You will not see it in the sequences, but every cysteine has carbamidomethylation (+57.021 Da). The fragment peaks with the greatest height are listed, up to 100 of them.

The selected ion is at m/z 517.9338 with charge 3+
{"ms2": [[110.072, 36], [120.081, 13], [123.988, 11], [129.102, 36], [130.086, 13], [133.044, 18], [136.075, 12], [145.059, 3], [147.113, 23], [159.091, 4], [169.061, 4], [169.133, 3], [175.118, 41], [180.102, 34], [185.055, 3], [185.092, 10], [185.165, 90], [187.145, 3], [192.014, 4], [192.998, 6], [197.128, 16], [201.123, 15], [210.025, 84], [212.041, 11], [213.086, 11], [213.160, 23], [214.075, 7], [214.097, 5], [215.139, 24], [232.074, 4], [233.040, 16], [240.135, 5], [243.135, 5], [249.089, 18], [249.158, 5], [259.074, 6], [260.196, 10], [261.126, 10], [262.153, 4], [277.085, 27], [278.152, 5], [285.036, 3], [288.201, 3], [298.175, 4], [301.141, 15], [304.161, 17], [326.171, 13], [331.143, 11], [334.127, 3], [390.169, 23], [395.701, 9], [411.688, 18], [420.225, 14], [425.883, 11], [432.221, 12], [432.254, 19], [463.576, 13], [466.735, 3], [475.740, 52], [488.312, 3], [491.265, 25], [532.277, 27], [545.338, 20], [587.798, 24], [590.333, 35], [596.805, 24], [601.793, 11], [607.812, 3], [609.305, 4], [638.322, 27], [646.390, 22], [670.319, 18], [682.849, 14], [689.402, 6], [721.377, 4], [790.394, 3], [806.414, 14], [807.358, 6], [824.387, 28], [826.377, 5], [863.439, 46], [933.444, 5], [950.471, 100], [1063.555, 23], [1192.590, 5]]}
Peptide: VLM(ox)ELSGCTLKER (0.99)
Theoretical neutral mass: 1550.7797 Da | Mass error: -0.1 ppm | Explained intensity: 55% | Bond coverage: 11 of 12 | Protein: Vitellogenin domain-containing protein (DPMN_192633, A0A9D4BFA6) | Residues: 89-101 | Species: Dreissena polymorpha | Measured neutral mass: 1550.780 Da | Residues whose order the peaks leave open: V1-L2
Fragment assignments:
950.471 y8
185.165 a2
475.740 y8^2+
863.439 y7
175.118 y1
638.322 y11-CH4SO^2+
532.277 y9^2+
277.085 int(M(ox)E)
587.798 y10-H2O^2+
215.139 int(TL)
596.805 y10^2+
213.160 b2
1063.555 y9
390.169 int(LM(ox)E)
646.390 y5
545.338 y4
432.254 y3
133.044 imm(C(cam))
249.089 int(M(ox)E-CO)
670.319 y11^2+
304.161 y2
197.128 int(TL-H2O)
201.123 int(LS)
806.414 y6
432.221 y7^2+
261.126 int(LM(ox))
259.074 int(M(ox)E-H2O)
1192.590 y10
933.444 y8-NH3
243.135 int(EL)
466.735 y8-H2O^2+
187.145 int(TL-CO)
145.059 int(SG)

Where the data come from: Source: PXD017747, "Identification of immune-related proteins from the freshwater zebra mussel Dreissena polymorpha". Species: Dreissena polymorpha. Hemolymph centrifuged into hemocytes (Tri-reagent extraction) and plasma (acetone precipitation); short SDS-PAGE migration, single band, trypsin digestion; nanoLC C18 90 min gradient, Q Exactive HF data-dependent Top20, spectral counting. Proteins were cut into peptides with trypsin. MS instrument: Q Exactive HF.